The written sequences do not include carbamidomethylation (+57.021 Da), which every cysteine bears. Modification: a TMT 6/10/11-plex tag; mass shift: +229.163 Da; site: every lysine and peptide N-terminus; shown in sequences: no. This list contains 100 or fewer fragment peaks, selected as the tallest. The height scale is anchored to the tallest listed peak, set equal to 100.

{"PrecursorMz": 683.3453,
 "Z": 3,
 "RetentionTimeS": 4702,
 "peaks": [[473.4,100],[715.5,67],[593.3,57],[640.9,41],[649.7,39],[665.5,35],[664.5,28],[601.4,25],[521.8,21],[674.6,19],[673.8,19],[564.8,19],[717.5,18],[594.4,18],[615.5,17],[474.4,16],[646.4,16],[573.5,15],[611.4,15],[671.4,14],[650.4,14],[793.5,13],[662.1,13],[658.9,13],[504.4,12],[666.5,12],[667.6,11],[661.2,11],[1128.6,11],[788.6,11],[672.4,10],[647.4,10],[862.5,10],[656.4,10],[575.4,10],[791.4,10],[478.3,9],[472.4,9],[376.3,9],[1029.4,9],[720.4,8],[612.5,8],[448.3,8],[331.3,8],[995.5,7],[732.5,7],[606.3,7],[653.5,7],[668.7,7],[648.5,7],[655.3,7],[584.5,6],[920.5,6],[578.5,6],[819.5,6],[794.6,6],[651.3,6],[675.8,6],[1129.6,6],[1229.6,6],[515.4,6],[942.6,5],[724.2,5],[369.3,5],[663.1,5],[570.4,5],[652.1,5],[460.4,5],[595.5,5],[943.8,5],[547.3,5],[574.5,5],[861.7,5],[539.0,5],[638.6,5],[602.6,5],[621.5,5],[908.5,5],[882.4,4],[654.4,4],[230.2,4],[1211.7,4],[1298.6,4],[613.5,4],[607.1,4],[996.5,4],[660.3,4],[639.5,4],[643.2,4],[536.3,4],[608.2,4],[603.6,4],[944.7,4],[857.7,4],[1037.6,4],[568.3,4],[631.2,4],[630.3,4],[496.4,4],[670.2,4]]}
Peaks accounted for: 376.3 -> y1, 473.4 -> y2, 474.4 -> y2 isotope, 564.8 -> b8++, 601.4 -> y3, 602.6 -> y3 isotope, 615.5 -> b9++, 649.7 -> b10-H2O++, 658.9 -> b10++, 715.5 -> b11-H2O++ or y4-NH3, 732.5 -> y4, 788.6 -> b12++, 793.5 -> b5-H2O, 794.6 -> b5-H2O isotope, 819.5 -> y5, 882.4 -> b6, 920.5 -> y6, 1029.4 -> b7, 1128.6 -> b8, 1129.6 -> b8 isotope, 1229.6 -> b9
Sequences that fit:
#1 M(+15.99)GFDDAFVTSMQPK (confidence 99%)
Formula: C85[13C]8H144N18[15N]2O27S2 | Bond coverage: 8 of 13 | Taxon: Synechococcus elongatus | Order not shown by the fragments: M1-A6

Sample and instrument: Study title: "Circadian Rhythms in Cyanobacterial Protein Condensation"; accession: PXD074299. The biological material was derived from Synechococcus elongatus PCC 7942 = FACHB-805. The study asks how the circadian clock controls glycogen metabolism in the cyanobacterium Synechococcus elongatus PCC 7942, focusing on rhythmic condensation of glycogen synthase GlgA. Cells collected at dawn and dusk were separated into insoluble pellet and soluble supernatant fractions, and their proteomes were compared by TMT-labelled quantitative proteomics. Sample conditions: strain: PCC 7942; time: dawn; extract: soluble supernatant fraction. For digestion, trypsin was used. The spectra come from Orbitrap Fusion Lumos, and fragmentation was by CID. Fragments were measured at unit resolution, so match them within 0.5 m/z.